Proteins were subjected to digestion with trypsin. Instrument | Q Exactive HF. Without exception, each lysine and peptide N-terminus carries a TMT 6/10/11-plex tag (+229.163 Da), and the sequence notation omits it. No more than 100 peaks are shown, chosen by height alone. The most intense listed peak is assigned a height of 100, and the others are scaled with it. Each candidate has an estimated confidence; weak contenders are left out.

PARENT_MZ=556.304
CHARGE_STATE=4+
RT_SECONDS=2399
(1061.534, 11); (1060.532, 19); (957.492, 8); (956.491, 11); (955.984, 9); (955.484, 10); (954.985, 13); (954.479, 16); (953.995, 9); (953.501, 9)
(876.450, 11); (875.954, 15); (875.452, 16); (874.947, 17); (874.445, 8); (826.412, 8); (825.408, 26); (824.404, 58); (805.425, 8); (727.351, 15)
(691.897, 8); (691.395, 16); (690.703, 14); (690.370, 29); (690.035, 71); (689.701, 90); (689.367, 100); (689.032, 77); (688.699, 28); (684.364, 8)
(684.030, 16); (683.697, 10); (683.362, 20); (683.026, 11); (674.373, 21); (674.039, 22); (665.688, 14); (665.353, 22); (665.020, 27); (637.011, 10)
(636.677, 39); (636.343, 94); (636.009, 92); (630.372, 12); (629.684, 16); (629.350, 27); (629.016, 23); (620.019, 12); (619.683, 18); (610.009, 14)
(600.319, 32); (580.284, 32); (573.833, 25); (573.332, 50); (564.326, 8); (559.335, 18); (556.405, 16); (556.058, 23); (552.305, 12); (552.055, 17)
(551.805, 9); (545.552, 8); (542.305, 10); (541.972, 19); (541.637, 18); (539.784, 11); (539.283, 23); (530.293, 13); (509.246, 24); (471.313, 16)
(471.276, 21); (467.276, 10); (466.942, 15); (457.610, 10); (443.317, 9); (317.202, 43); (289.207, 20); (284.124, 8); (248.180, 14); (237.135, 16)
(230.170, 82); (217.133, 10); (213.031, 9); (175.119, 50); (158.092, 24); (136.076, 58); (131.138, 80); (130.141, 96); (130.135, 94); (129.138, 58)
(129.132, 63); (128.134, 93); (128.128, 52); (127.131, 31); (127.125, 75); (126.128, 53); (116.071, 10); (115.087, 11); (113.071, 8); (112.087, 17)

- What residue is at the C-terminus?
  That is arginine (R).

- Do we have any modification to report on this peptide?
  No reportable modification.

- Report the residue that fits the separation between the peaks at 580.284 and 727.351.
  The gap amounts to 147.067; the matching residue is phenylalanine (F) at residue mass 147.068.

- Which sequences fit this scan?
  SPGETSKPRPFAGGGYR (confident, 99%)

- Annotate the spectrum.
  reporter ion: 130.141
y16+++ isotope: 636.343
reporter ion: 130.135
reporter ion: 128.134
y16+++: 636.009
tag ion: 230.170
reporter ion: 131.138
reporter ion: 127.125
reporter ion: 129.132
reporter ion: 129.138
y8: 824.404
imm Y: 136.076
reporter ion: 126.128
reporter ion: 128.128
y1: 175.119
b7++: 573.332
b1: 317.202
y16+++ 2nd isotope: 636.677
y6: 580.284
b4: 600.319
reporter ion: 127.131
b15+++ isotope: 629.350
y8 isotope: 825.408
b7++ isotope: 573.833
y5: 509.246
y1-NH3: 158.092
b15+++: 629.016
y10++: 539.283
b3: 471.276
a1: 289.207
y13+++ isotope: 541.972
y10-NH3: 1060.532
y13+++: 541.637
precursor-NH3++++: 552.055
imm R-NH3: 112.087
b9-NH3++: 691.395
b15+++ 2nd isotope: 629.684
b9+++: 466.942
y7: 727.351
b14+++: 610.009
precursor-NH3++++ isotope: 552.305
y10-NH3 isotope: 1061.534
y10++ isotope: 539.784
y16+++ 3rd isotope: 637.011
b9+++ isotope: 467.276
y13+++ 2nd isotope: 542.305
y16++ isotope: 953.995
y16++: 953.501
precursor-H2O++++: 551.805
b9-NH3++ isotope: 691.897
y8 2nd isotope: 826.412
int(PGE): 284.124
b7-H2O++: 564.326

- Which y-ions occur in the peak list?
  y1, y5, y6, y7, y8, y10, y13 and y16.

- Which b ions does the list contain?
  b1, b3, b4, b7, b9, b14 and b15.

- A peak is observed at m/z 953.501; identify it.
  m/z 953.501 is identified as y16++, representing the last 16 residues (PGETSKPRPFAGGGYR), charge 2+.

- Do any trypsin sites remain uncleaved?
  Zero.